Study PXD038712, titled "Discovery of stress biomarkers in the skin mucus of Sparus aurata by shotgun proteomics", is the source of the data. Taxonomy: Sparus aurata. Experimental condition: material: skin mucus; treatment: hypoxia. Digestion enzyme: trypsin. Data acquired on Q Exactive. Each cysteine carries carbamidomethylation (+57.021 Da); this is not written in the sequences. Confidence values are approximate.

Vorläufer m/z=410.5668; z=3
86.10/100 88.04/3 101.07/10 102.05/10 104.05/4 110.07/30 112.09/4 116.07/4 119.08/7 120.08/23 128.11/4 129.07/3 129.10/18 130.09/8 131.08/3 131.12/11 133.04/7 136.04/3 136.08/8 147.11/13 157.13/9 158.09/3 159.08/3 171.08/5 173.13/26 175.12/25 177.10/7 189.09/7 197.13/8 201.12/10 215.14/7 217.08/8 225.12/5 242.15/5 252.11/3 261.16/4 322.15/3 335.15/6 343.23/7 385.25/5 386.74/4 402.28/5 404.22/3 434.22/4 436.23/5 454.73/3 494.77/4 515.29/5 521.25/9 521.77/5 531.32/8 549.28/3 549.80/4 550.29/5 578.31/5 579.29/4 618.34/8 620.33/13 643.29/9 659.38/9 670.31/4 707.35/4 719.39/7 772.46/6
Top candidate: LQSELQEVKR (99%)
Modifications: none; Formula: C52H92N16O18; Error: +0.8 ppm; Order not shown by the fragments: L1-Q2, S3-E4, V8-K9
Fragment ions:
86.10/100 [imm. L/I] 88.04/3 [none] 101.07/10 [imm. Q] 102.05/10 [imm. E] 104.05/4 [none] 110.07/30 [none] 112.09/4 [imm. R-NH3] 116.07/4 [none] 119.08/7 [none] 120.08/23 [none] 128.11/4 [none] 129.07/3 [none] 129.10/18 [none] 130.09/8 [none] 131.08/3 [none] 131.12/11 [none] 133.04/7 [none] 136.04/3 [none] 136.08/8 [none] 147.11/13 [none] 157.13/9 [none] 158.09/3 [y1-NH3] 159.08/3 [none] 171.08/5 [none] 173.13/26 [none] 175.12/25 [y1] 177.10/7 [none] 189.09/7 [none] 197.13/8 [none] 201.12/10 [none] 215.14/7 [none] 217.08/8 [none] 225.12/5 [b2-NH3] 242.15/5 [b2] 252.11/3 [none] 261.16/4 [none] 322.15/3 [none] 335.15/6 [none] 343.23/7 [none] 385.25/5 [y3-NH3] 386.74/4 [y6^2] 402.28/5 [y3] 404.22/3 [none] 434.22/4 [none] 436.23/5 [none] 454.73/3 [none] 494.77/4 [y8^2] 515.29/5 [none] 521.25/9 [none] 521.77/5 [none] 531.32/8 [y4] 549.28/3 [none] 549.80/4 [y9-H2O^2] 550.29/5 [y9-NH3^2] 578.31/5 [none] 579.29/4 [none] 618.34/8 [none] 620.33/13 [none] 643.29/9 [none] 659.38/9 [y5] 670.31/4 [none] 707.35/4 [none] 719.39/7 [none] 772.46/6 [y6]